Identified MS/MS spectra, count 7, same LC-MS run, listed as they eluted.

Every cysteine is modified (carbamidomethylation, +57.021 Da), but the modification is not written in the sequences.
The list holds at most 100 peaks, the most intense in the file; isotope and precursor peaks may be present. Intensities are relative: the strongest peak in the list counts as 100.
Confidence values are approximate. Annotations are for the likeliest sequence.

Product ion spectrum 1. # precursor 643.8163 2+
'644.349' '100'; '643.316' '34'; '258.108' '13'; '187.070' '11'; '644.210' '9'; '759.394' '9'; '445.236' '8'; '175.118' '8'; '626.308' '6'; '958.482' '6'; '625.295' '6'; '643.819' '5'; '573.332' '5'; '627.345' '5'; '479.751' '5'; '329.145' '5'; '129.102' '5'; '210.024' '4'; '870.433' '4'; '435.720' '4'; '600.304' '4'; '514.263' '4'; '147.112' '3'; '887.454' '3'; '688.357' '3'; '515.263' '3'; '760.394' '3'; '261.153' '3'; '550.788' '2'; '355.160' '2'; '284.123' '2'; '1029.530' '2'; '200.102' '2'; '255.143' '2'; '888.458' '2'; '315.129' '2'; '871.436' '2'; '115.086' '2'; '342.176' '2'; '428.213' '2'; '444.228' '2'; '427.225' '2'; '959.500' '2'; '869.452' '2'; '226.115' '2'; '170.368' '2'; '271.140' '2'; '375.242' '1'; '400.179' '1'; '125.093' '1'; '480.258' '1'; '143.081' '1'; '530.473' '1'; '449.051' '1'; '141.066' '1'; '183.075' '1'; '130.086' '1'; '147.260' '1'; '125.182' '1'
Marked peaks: y1 +K at 147.11; y4 +PNS at 445.24; y5 +K at 573.33; y6 +D at 688.36; y7 +A at 759.39; y8 +Q at 887.45; y8 2+ at 444.23; y9 +A at 958.48; y9 2+ at 479.75; y10 +A at 1029.53; y11 2+ +A at 550.79; b2 +GE at 187.07; b3 +A at 258.11; b4 +A at 329.15; b5 +A at 400.18; y1-H2O at 129.10; y1-NH3 at 130.09; y4-H2O at 427.23; y4-NH3 at 428.21; y8-H2O at 869.45; y8-NH3 at 870.43; y8-NH3 2+ at 435.72; precursor 2+ at 643.82; internal-AA-CO at 115.09; internal-AA at 143.08; internal-AQ at 200.10; internal-AAQ at 271.14; internal-QAD at 315.13; internal-AAAQ at 342.18; y7 iso1 at 760.39; y8-NH3 iso1 at 871.44; y8 iso1 at 888.46
Best hit: GEAAAQADKPNSK - confident
Chemical formula: C52H87N17O21 | Explained intensity: 36%

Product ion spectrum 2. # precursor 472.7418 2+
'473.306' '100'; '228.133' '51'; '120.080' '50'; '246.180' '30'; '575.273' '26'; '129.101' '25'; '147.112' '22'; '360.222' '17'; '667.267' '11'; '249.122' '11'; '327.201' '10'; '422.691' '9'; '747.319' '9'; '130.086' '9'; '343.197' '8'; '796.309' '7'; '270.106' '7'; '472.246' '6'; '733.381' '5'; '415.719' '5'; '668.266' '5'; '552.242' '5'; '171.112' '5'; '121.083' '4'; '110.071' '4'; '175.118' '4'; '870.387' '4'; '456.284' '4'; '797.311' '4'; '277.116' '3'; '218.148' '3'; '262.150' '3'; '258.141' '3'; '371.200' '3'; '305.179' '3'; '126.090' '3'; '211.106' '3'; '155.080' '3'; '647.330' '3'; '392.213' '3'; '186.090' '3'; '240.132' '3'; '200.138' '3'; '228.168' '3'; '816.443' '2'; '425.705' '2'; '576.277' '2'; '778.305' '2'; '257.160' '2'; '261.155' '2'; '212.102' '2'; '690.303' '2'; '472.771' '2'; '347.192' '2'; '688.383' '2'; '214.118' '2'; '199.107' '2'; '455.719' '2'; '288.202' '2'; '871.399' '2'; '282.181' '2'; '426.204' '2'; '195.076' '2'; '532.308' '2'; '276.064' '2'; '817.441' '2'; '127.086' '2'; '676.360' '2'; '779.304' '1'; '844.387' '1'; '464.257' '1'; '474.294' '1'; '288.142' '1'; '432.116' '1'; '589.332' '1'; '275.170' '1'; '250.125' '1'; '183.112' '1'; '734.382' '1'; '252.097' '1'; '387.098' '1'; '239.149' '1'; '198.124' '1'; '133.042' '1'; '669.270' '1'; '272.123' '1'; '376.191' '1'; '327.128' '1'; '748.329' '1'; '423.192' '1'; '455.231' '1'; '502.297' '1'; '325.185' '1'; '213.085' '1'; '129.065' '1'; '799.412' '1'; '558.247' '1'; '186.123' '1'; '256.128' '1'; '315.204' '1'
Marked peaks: y1 +K at 147.11; y2 +Q at 275.17; y4 +NL at 502.30; y5 +S at 589.33; y6 +S at 676.36; y7 +G at 733.38; y8 2+ +P at 415.72; b2 +NP at 212.10; y1-H2O at 129.10; y1-NH3 at 130.09; y2-H2O at 257.16; y2-NH3 at 258.14; b2-NH3 at 195.08; b3-NH3 at 252.10; y7 iso1 at 734.38
Best hit: NPGSSNLQK - fairly confident
Chemical formula: C38H65N13O15 | Explained intensity: 14%
Probable co-eluting peptide: FEDCSSAK [z=2] - y2 at 218.15; b2 at 277.12; y3 at 305.18; y4 at 392.21; y5 at 552.24; y6 at 667.27; y7 at 796.31

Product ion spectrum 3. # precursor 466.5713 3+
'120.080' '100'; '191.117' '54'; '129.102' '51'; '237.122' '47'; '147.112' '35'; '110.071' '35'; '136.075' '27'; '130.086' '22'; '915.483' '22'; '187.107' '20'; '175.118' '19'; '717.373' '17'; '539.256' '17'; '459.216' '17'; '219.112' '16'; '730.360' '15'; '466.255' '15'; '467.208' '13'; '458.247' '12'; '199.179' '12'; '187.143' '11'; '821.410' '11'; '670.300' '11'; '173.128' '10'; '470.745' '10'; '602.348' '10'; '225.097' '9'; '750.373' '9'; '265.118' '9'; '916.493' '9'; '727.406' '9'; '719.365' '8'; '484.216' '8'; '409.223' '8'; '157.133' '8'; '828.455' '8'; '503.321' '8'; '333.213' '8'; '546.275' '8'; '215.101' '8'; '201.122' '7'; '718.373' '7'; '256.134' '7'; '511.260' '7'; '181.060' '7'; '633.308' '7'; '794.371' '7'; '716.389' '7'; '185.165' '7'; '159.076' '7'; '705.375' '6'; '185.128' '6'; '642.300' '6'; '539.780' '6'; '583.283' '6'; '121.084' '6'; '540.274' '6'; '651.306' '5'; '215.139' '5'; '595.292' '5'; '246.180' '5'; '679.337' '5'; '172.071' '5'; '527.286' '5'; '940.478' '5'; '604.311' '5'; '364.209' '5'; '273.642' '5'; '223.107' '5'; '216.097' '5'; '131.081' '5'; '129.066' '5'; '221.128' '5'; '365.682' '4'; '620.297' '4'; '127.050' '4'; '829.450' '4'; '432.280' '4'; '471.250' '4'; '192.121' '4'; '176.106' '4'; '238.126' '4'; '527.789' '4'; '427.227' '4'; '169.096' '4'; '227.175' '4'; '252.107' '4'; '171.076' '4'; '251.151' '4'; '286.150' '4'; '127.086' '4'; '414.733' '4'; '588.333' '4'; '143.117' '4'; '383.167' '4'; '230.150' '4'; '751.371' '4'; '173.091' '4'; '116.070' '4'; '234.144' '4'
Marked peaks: y1 +K at 147.11; y2 +V at 246.18; y3 +S at 333.21; y4 +V at 432.28; y5 +A at 503.32; y7 +SH at 727.41; y7 2+ at 364.21; y8 +T at 828.46; y8 2+ at 414.73; y9 +S at 915.48; y9 2+ at 458.25; y10 2+ +Y at 539.78; b2 +AF at 219.11; y1-H2O at 129.10; y1-NH3 at 130.09; a2 at 191.12; imm H at 110.07; imm F at 120.08; imm Y at 136.08; imm F iso1 at 121.08; a2 iso1 at 192.12; y9 iso1 at 916.49
Best hit: AFTYSTSHAVSVK - confident
Chemical formula: C63H96N16O20 | Explained intensity: 43%

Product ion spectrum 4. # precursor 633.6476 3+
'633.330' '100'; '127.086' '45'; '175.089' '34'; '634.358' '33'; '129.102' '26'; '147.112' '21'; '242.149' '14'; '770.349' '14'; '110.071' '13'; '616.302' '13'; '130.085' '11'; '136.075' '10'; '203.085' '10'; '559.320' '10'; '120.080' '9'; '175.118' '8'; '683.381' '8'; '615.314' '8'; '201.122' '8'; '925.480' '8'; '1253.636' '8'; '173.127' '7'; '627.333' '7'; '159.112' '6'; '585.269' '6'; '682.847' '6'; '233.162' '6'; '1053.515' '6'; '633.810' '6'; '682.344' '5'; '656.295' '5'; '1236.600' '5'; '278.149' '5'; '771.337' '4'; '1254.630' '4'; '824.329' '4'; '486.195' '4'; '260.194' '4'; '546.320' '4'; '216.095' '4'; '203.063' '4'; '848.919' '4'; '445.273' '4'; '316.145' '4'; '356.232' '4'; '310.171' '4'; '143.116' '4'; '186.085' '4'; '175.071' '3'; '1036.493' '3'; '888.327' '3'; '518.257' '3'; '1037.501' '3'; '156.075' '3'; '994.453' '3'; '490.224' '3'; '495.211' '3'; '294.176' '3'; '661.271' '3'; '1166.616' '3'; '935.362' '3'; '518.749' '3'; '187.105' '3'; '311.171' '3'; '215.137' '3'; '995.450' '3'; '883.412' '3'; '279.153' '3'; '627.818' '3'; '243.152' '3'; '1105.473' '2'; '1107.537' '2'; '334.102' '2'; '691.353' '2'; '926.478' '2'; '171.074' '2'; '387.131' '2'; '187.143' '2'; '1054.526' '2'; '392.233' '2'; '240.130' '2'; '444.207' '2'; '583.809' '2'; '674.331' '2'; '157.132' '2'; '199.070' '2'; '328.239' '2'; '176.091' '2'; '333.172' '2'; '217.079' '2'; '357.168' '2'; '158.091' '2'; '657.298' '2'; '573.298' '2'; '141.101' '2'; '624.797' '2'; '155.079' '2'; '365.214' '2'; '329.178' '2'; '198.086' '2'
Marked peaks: y1 +K at 147.11; y2 +L at 260.19; y4 +NA at 445.27; y5 +T at 546.32; y6 +H at 683.38; y8 +NQ at 925.48; y9 +Q at 1053.52; y10 +L at 1166.62; y10 2+ at 583.81; y11 +S at 1253.64; y11 2+ at 627.33; y12 2+ +Q at 691.35; y15 2+ +SDL at 848.92; b2 +AM at 203.09; y1-H2O at 129.10; y1-NH3 at 130.09; y9-NH3 at 1036.49; y9-H2O 2+ at 518.26; y9-NH3 2+ at 518.75; y11-NH3 at 1236.60; y12-H2O 2+ at 682.34; y12-NH3 2+ at 682.85; b4-H2O at 387.13; a2 at 175.09; internal-LQS-H2O at 311.17; internal-SDL at 316.15; internal-LQS at 329.18; internal-MSD at 334.10; internal-SDLQ at 444.21; imm H at 110.07; a2 iso1 at 176.09; y8 iso1 at 926.48; y9-NH3 iso1 at 1037.50; y9 iso1 at 1054.53; y11 iso1 at 1254.63
Best hit: AMSDLQSLQNQHTNALK - confident
Chemical formula: C78H131N25O28S | Explained intensity: 34%

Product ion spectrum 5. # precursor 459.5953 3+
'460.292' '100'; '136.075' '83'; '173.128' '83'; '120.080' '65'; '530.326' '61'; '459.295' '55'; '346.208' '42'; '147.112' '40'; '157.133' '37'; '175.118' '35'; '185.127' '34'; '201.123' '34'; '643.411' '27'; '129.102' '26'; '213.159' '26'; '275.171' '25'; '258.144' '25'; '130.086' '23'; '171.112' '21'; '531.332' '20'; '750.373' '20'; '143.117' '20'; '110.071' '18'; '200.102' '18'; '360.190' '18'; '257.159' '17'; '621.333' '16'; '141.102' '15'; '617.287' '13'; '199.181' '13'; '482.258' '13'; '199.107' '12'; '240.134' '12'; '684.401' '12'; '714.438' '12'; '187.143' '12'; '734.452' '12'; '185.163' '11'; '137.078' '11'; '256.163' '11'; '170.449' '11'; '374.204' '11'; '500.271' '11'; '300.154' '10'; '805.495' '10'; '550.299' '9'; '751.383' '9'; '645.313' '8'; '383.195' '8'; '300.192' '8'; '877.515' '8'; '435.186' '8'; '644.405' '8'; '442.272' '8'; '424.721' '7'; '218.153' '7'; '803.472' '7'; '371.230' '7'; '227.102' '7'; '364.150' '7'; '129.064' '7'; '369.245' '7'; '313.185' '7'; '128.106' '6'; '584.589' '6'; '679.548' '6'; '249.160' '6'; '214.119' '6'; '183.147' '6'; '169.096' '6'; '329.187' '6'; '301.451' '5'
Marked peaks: y1 +K at 147.11; y2 +Q at 275.17; y3 +A at 346.21; y5 +AL at 530.33; y6 +I at 643.41; y7 +A at 714.44; y8 +Y at 877.52; b2 +TV at 201.12; b3 +V at 300.19; b4 +A at 371.23; b5 +E at 500.27; y1-H2O at 129.10; y1-NH3 at 130.09; y2-NH3 at 258.14; y3-NH3 at 329.19; y4-NH3 at 442.27; y5-NH3 2+ at 257.16; b5-H2O at 482.26; b6-H2O at 645.31; a2 at 173.13; internal-VA-CO at 143.12; internal-AI-CO at 157.13; internal-VA at 171.11; internal-AI at 185.13; internal-AQ at 200.10; internal-AIA at 256.16; internal-VAE at 300.15; internal-LAQ at 313.19; internal-AEY at 364.15; internal-AEYA at 435.19; imm Y at 136.08; imm Y iso1 at 137.08; y5 iso1 at 531.33
Best hit: TVVAEYAIALAQK - confident
Chemical formula: C63H105N15O19 | Explained intensity: 55%

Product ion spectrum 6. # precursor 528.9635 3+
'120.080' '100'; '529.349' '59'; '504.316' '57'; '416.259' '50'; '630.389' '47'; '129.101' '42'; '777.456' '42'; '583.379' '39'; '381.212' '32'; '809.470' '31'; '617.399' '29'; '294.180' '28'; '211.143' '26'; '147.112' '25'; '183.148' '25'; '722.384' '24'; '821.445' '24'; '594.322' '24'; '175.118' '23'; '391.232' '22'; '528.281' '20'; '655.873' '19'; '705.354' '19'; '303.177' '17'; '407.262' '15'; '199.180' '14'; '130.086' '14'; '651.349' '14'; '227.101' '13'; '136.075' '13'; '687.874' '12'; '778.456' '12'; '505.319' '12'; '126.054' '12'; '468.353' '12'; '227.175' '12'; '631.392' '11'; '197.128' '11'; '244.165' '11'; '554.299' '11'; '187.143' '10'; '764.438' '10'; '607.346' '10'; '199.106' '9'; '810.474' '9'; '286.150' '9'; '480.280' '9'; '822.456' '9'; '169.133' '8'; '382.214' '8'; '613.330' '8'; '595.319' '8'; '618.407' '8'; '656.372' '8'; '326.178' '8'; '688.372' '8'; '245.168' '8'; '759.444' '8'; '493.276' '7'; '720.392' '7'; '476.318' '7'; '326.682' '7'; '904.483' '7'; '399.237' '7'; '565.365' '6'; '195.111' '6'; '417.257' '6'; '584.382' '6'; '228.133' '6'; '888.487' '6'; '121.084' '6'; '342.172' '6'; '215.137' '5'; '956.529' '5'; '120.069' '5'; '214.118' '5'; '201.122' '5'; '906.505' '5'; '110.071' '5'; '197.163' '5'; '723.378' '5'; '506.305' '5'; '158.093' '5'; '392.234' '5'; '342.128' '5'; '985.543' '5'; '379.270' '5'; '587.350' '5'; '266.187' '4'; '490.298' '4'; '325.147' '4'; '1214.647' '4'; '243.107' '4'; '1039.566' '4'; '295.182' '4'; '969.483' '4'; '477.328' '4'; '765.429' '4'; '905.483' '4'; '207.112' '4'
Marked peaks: y1 +K at 147.11; y2 +F at 294.18; y3 +S at 381.21; y4 +V at 480.28; y5 +N at 594.32; y6 +Q at 722.38; y7 +V at 821.45; y12 2+ at 687.87; b2 +IP at 211.14; b5 +PPV at 504.32; b6 +I at 617.40; b7 +M[Oxidation] at 764.44; y1-H2O at 129.10; y1-NH3 at 130.09; y6-NH3 at 705.35; y8-CH4SO at 904.48; y12-CH4SO 2+ at 655.87; a2 at 183.15; a5 at 476.32; internal-PPPV at 391.23; internal-PPVI at 407.26; internal-PPVIM[Oxidation] at 554.30; internal-PPPVIM[Oxidation] at 651.35; imm F at 120.08; imm F iso1 at 121.08; y2 iso1 at 295.18; y3 iso1 at 382.21; internal-PPPV iso1 at 392.23; b5 iso1 at 505.32; b6 iso1 at 618.41; y12-CH4SO 2+ iso1 at 656.37; y12 2+ iso1 at 688.37; y7 iso1 at 822.46; y8-CH4SO iso1 at 905.48
Best hit: IPPPVIM[Oxidation]VQNVSFK - confident
Chemical formula: C74H121N17O19S | Explained intensity: 48%

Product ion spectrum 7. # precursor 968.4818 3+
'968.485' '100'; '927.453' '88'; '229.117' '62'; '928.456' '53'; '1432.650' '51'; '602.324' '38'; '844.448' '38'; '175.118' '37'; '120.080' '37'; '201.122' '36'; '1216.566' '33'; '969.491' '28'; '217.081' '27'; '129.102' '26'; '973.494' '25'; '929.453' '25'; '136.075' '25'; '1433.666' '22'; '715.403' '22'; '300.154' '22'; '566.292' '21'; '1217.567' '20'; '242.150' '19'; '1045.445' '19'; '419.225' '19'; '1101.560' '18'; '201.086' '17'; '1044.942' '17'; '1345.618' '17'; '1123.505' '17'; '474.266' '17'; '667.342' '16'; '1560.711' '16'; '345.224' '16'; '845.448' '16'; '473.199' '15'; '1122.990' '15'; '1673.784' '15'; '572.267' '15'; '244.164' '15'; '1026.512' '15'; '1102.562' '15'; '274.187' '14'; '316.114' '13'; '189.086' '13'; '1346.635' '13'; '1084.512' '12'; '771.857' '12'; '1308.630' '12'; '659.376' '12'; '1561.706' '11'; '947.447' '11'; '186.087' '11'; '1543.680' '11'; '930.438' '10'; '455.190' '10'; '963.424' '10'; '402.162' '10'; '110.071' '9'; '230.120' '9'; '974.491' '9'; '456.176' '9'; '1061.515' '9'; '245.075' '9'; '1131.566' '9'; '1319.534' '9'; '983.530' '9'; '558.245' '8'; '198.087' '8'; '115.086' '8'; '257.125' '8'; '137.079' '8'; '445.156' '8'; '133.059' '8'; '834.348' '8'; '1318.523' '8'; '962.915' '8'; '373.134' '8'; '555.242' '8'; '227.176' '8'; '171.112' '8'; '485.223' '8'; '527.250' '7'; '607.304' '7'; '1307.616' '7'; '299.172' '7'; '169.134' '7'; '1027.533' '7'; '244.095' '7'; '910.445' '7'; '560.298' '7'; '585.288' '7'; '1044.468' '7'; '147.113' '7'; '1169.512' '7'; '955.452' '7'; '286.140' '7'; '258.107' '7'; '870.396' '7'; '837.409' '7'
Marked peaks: y1 +R at 175.12; y2 +V at 274.19; y3 +A at 345.22; y4 +E at 474.27; y5 +Q at 602.32; y6 +I at 715.40; y7 +E at 844.45; y8 +E at 973.49; y9 +Q at 1101.56; y10 +D at 1216.57; y11 +E at 1345.62; y12 +S at 1432.65; y13 +Q at 1560.71; y14 +L at 1673.78; y14 2+ at 837.41; b2 +SE at 217.08; b4 +AN at 402.16; b5 +A at 473.20; b6 +V at 572.27; b9 +FDI at 947.45; b11 +LA at 1131.57; y9-NH3 at 1084.51; y13-NH3 at 1543.68; y13-H2O 2+ at 771.86; b5-H2O at 455.19; b5-NH3 at 456.18; b6-NH3 at 555.24; a2 at 189.09; internal-AV at 171.11; internal-AN at 186.09; internal-EA at 201.09; internal-DI-CO at 201.12; internal-IL at 227.18; internal-DI at 229.12; internal-LQ at 242.15; internal-DQ at 244.10; internal-ED at 245.08; internal-ANA at 257.13; internal-QE at 258.11; internal-EAV at 300.15; internal-EDQ at 373.13; imm F at 120.08; internal-DI iso1 at 230.12; y7 iso1 at 845.45; y8 iso1 at 974.49; y9 iso1 at 1102.56; y10 iso1 at 1217.57; y13 iso1 at 1561.71
Best hit: SEANAVFDILAVLQSEDQEEIQEAVR - fairly confident
Chemical formula: C124H199N33O47 | Explained intensity: 52%

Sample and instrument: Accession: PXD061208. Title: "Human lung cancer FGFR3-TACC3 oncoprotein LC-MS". The specimen is from Homo sapiens. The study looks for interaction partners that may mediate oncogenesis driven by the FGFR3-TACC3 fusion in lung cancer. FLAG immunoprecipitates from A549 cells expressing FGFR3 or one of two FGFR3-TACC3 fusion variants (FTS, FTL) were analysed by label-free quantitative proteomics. Proteolysis: trypsin. Precursors were fragmented using HCD; instrument: Orbitrap Exploris 480.